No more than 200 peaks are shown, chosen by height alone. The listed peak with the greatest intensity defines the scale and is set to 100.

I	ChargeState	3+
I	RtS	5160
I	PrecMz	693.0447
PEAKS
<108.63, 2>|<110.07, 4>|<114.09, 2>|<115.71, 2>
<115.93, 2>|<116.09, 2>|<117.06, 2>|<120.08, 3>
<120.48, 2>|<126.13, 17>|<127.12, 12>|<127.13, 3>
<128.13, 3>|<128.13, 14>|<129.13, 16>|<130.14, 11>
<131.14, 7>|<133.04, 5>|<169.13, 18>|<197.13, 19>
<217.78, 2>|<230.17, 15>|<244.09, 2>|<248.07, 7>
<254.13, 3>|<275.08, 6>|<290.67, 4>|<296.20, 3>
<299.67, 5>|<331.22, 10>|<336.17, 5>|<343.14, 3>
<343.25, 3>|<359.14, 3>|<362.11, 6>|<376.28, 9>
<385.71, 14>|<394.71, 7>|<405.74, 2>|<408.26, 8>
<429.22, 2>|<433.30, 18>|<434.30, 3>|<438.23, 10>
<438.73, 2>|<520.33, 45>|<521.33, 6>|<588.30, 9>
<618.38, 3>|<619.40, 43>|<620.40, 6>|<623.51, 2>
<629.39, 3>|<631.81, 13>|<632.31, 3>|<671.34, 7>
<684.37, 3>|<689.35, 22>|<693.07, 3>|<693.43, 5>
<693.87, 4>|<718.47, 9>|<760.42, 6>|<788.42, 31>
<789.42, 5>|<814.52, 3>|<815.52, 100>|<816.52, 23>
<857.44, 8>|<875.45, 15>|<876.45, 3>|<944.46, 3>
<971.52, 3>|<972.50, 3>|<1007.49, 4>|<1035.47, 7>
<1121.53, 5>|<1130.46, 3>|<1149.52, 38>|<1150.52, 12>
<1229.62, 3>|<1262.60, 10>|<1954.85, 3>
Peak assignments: 376.28 (y1 +K(tmt)); 433.30 (y2 +G); 520.33 (y3 +S); 619.40 (y4 +V); 718.47 (y5 +V); 815.52 (y6 +P); 408.26 (y6 2+); 331.22 (b1 +(tmt)-T); 588.30 (b3 +PC(cam)); 689.35 (b4 +T); 788.42 (b5 +V); 875.45 (b6 +S); 1035.47 (b7 +C(cam)); 1149.52 (b8 +N); 1262.60 (b9 +I); 671.34 (b4-H2O); 857.44 (b6-H2O); 760.42 (a5); 1007.49 (a7); 1121.53 (a8); 169.13 (internal PV-CO); 197.13 (internal PV); 248.07 (internal SC(cam)); 275.08 (internal C(cam)N); 296.20 (internal PVV); 359.14 (internal PC(cam)T); 362.11 (internal SC(cam)N); 133.04 (imm. C(cam)); 230.17 (tag ion); 126.13 (reporter); 127.12 (reporter); 127.13 (reporter); 128.13 (reporter); 128.13 (reporter); 129.13 (reporter); 130.14 (reporter); 131.14 (reporter); 434.30 (y2 isotope); 521.33 (y3 isotope); 620.40 (y4 isotope); 789.42 (b5 isotope); 816.52 (y6 isotope); 876.45 (b6 isotope); 1150.52 (b8 isotope)
Possible sequences:
- (tmt)-TPC(cam)TVSC(cam)NIPVVSGK(tmt) 99%
Modified residues: a TMT 6/10/11-plex tag on the N-terminus, carbamidomethylation on C3, carbamidomethylation on C7 and a TMT 6/10/11-plex tag on K15 | Chemical formula: C83[13C]8H155N21[15N]2O27S2 | Theoretical neutral mass: 2076.1113 Da | Mass error: +0.5 ppm | Backbone bonds with an ion: 13 of 14 | Species: Felis catus

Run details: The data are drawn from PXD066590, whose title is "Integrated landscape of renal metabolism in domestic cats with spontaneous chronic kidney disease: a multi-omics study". The material is from Felis catus. Digested with trypsin. Source instrument: Orbitrap Fusion Lumos.